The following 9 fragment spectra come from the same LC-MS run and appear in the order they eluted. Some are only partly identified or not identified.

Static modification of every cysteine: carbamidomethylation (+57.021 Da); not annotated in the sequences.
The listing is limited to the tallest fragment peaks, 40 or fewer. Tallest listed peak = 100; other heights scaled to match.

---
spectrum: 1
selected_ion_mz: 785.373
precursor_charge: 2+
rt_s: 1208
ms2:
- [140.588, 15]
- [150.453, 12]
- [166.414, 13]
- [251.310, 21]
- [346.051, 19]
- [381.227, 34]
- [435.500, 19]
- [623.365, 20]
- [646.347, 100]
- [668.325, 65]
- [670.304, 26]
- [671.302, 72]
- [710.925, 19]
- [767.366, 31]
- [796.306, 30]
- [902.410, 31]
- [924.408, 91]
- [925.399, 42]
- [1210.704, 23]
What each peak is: 902.410 = y8+ | 924.408 = b7+
Best candidate: FFDRTPCWPSAGK at M+1
Confidence in the match: low

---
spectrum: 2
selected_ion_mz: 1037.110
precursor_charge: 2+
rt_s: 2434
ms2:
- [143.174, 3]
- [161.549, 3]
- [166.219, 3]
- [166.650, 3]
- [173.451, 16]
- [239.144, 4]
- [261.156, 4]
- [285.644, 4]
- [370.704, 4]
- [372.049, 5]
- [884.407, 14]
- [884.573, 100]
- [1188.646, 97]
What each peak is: no ion series assigned
Best candidate: no confident match

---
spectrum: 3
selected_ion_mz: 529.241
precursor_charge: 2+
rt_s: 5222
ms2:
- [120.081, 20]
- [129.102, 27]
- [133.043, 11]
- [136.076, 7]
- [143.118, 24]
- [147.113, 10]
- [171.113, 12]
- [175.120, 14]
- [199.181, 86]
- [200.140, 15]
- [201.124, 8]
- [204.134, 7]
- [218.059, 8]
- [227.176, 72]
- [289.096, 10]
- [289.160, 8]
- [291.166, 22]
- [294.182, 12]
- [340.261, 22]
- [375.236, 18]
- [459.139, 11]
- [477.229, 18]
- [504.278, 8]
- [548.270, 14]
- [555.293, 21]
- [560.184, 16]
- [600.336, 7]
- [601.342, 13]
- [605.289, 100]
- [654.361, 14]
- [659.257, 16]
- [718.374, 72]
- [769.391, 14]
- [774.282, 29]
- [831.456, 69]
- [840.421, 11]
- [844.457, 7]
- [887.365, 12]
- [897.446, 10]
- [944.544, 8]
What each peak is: 147.113 = y1+ +K | 294.182 = y2+ +F | 555.293 = y5+ +GGF | 654.361 = y6+ +V | 769.391 = y7+ +D | 840.421 = y8+ +A | 897.446 = y9+ +G | 218.059 = b2+ +CG | 289.096 = b3+ +A | 129.102 = y1-H2O+ | 133.043 = a1+ | 120.081 = imm. F
Best candidate: CGADVGGFFK
Confidence in the match: very high
Protein match: Neutral alpha-glucosidase AB (GANAB, Q14697)

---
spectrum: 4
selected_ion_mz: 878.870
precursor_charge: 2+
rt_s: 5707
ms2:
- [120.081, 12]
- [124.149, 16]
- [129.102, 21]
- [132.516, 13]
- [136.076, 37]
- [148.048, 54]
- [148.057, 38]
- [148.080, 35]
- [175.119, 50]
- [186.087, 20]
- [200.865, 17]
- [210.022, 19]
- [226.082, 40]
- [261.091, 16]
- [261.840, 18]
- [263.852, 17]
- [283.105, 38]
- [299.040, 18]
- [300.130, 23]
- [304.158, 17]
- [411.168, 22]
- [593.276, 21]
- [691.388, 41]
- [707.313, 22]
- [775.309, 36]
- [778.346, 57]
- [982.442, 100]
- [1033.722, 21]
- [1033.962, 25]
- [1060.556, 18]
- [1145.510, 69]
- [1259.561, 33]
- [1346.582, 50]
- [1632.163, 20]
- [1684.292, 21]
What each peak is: 175.119 = y1+ +R | 304.158 = y2+ +E | 593.276 = y5+ +SAM | 707.313 = y6+ +N | 778.346 = y7+ +A | 982.442 = y9+ +GF | 1145.510 = y10+ +Y | 1259.561 = y11+ +N | 1346.582 = y12+ +S | 226.082 = b3+ +GN(-nh3)A | 283.105 = b4+ +G | 411.168 = b5+ +Q | 775.309 = b8+ +SNY | 186.087 = int(GQ) | 261.091 = int(ME) | 120.081 = imm. F | 136.076 = imm. Y
Best candidate: GN(-nh3)AGQSNYGFANSAMER
Confidence in the match: moderate

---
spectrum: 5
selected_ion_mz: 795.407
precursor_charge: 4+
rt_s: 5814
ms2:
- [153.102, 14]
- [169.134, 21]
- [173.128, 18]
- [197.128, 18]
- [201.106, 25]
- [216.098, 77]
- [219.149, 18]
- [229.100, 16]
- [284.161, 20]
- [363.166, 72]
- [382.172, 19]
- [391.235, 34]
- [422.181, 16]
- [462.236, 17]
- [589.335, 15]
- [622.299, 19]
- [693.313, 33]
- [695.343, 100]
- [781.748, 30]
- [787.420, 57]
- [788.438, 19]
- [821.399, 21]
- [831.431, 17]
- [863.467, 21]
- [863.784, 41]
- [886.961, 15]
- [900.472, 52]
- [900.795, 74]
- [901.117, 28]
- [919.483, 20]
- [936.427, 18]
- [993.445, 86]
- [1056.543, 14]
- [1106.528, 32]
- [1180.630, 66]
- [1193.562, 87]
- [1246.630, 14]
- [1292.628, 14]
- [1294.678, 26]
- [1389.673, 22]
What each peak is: 391.235 = y3+ +PFK | 589.335 = y5+ +PT | 919.483 = y8+ +TTQ | 1056.543 = y9+ +H | 1180.630 = y22++ | 787.420 = y22+++ | 1294.678 = y24++ +PM | 216.098 = b2+ +TN | 363.166 = b3+ +F | 462.236 = b4+ +V | 863.784 = b24+++
Best candidate: TNFVQPMPGEGLRPSLPTQAHTTQPTPFK at M+1
Confidence in the match: very low
Other candidates: TNFVQ(deam)PMPGEGLRPSLPTQAHTTQPTPFK (very low)

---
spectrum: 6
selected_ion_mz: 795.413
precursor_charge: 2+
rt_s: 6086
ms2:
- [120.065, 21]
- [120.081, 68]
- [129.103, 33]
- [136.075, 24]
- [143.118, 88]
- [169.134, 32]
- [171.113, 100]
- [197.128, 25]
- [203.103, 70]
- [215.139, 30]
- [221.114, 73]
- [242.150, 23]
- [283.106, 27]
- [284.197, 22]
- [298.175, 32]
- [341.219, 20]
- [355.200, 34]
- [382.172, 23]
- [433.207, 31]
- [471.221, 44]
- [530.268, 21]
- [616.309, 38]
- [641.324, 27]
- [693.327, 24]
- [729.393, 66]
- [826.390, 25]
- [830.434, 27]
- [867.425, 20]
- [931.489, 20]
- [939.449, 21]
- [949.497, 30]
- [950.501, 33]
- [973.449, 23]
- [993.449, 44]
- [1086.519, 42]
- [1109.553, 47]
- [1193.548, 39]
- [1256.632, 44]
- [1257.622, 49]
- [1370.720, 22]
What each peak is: 120.065 = y1+ +T | 221.114 = y2+ +T | 949.497 = y8+ | 171.113 = b2+ +AV | 284.197 = b3+ +L | 341.219 = b4+ +G | 641.324 = b7+ +AND | 867.425 = b9+ +PE | 1109.553 = b11+ +KN | 1256.632 = b12+ +F | 203.103 = y2-H2O+ | 931.489 = y8-H2O+ | 616.309 = y11-H2O++ | 143.118 = a2+ | 197.128 = int(LT-H2O) | 215.139 = int(LT) | 242.150 = int(LGA) | 355.200 = int(PEK) | 729.393 = int(PEKNFL) | 120.081 = imm. F | 950.501 = y8+ 13C
Best candidate: AVLGANDPEKNFLTT
Confidence in the match: very high
Protein match: Sterol-4-alpha-carboxylate 3-dehydrogenase, decarboxylating (NSDHL, Q15738)

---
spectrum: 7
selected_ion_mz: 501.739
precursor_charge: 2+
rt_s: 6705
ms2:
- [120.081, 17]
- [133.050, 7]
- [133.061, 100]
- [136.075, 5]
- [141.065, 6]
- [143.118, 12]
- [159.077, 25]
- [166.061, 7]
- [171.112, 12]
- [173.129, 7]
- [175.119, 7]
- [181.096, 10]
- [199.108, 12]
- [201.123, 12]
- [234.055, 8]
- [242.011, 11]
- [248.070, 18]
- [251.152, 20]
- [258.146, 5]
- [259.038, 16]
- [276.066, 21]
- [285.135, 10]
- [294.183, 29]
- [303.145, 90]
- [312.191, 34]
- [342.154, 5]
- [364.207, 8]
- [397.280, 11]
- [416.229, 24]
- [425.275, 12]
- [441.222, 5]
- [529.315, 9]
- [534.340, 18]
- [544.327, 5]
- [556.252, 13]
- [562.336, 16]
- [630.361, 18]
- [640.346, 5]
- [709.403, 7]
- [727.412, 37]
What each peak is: 303.145 = y2+ +HF | 416.229 = y3+ +I | 529.315 = y4+ +I | 630.361 = y5+ +T | 727.412 = y6+ +P | 364.207 = y6++ | 276.066 = b2+ +DC | 285.135 = y2-H2O+ | 709.403 = y6-H2O+ | 248.070 = a2+ | 294.183 = int(PTI-H2O) | 312.191 = int(PTI) | 425.275 = int(PTII) | 562.336 = int(PTIIH) | 120.081 = imm. F
Best candidate: DCPTIIHF
Confidence in the match: very high
Protein match: Cytosolic phospholipase A2 (PLA2G4A, P47712)

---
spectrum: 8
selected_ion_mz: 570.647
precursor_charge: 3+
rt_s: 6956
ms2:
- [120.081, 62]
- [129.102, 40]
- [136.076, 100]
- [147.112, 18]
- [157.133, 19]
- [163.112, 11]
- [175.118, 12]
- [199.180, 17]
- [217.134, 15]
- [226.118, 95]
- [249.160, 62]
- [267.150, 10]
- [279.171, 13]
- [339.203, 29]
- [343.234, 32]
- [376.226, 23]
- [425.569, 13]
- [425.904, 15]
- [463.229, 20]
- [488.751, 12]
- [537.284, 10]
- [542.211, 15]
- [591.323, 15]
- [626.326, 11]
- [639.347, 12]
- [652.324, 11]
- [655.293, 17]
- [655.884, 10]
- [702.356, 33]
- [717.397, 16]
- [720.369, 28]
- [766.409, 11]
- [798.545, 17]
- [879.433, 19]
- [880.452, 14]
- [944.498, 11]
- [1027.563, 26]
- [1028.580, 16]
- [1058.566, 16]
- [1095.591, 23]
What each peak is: 279.171 = y2+ +FL | 376.226 = y3+ +P | 1095.591 = y9+ | 717.397 = y12++ +PQI | 249.160 = a2+ | 339.203 = int(PQI) | 463.229 = int(IPDH) | 591.323 = int(PDHLK) | 720.369 = int(PDHLKE) | 120.081 = imm. F | 136.076 = imm. Y
Best candidate: IYPQIPDHLKEPFL
Confidence in the match: low

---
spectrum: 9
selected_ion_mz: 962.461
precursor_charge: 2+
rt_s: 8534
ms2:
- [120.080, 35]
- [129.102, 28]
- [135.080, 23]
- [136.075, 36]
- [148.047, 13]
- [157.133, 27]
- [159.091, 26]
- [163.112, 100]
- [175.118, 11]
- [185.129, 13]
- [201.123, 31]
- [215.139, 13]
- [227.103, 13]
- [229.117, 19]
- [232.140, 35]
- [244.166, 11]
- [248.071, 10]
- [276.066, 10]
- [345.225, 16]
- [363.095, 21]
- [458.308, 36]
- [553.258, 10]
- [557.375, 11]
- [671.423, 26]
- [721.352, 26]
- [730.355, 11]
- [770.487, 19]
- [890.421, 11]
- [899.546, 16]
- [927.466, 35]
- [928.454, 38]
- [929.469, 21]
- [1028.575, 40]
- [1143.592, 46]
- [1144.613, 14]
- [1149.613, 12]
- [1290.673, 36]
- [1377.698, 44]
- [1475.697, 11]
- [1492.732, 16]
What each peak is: 175.118 = y1+ +R | 232.140 = y2+ +G | 345.225 = y3+ +I | 458.308 = y4+ +L | 557.375 = y5+ +V | 671.423 = y6+ +N | 770.487 = y7+ +V | 899.546 = y8+ +E | 1028.575 = y9+ +E | 1143.592 = y10+ +D | 1290.673 = y11+ +F | 1377.698 = y12+ +S | 1492.732 = y13+ +D | 185.129 = b2+ +AI | 1475.697 = y13-NH3+ | 157.133 = a2+ | 244.166 = a3+ | 201.123 = int(IS) | 229.117 = int(EV) | 248.071 = int(SC) | 276.066 = int(CD) | 363.095 = int(SCD) | 120.080 = imm. F
Best candidate: AISCDSFDEEVNVLIGR
Confidence in the match: very high
Protein match: S-adenosylmethionine-dependent nucleotide dehydratase RSAD2 (RSAD2, Q8WXG1)

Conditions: The sample was sourced from Homo sapiens. The study asks how the antiviral protein viperin affects cholesterol biosynthesis and which proteins it binds. FLAG-tagged viperin or empty vector was expressed in HEK293T cells, and anti-FLAG immunoprecipitates were analysed by label-free proteomics in triplicate to define the viperin interactome. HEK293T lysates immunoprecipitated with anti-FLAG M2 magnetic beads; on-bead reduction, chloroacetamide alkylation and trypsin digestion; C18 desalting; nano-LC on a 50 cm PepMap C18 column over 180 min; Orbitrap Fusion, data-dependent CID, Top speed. Recorded for this sample: strain: HEK293T; material: cells; genotype: 3x-FLAG-viperin overexpression; treatment: anti-FLAG pull-down; extract: anti-FLAG immunoprecipitation. Digestion enzyme: trypsin. Spectra were recorded on Orbitrap Fusion using HCD fragmentation.